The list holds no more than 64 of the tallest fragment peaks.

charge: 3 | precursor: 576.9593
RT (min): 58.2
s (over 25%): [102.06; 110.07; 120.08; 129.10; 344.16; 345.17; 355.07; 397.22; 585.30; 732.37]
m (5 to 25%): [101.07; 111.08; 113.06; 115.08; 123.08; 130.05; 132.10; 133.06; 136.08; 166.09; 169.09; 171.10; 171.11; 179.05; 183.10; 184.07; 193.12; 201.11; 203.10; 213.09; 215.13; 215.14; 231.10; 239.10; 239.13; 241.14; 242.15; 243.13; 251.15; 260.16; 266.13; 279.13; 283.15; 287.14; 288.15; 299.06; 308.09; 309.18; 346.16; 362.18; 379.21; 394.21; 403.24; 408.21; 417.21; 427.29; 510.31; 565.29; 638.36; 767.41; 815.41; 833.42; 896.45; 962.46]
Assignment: ARELDFTEEQIHQI (confident, 99%)
Chemical formula: C75H117N21O26
Calculated monoisotopic mass: 1727.8479 Da
Cleavages seen: 9 of 13
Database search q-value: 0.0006
Protein match: Ankyrin-2 (Ank2, Q8C8R3)
Location: 3541-3554
Species: Mus musculus
Observed mass: 1727.856 Da
Residues the ladder does not order: A1-D5
Ion assignments: imm. Q (101.07), imm. E (102.06), imm. H (110.07), imm. F (120.08), y1 (132.10), internal TE-CO (203.10), internal TE-H2O (213.09), internal TE (231.10), y2-H2O (242.15), y2-NH3 (243.13), internal IH (251.15), y2 (260.16), internal HQ (266.13), y3-H2O (379.21), y3 (397.22), b7-H2O^2+ (408.21), b7^2+ (417.21), y4 (510.31), b5 (585.30), y5 (638.36), b6 (732.37), y6 (767.41), b7-H2O (815.41), b7 (833.42), y7 (896.45), b8 (962.46)

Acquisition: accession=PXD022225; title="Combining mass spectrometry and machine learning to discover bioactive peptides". Species sampled: Mus musculus. Take into account that no protease digestion was applied to these peptides. Fragmentation type: HCD.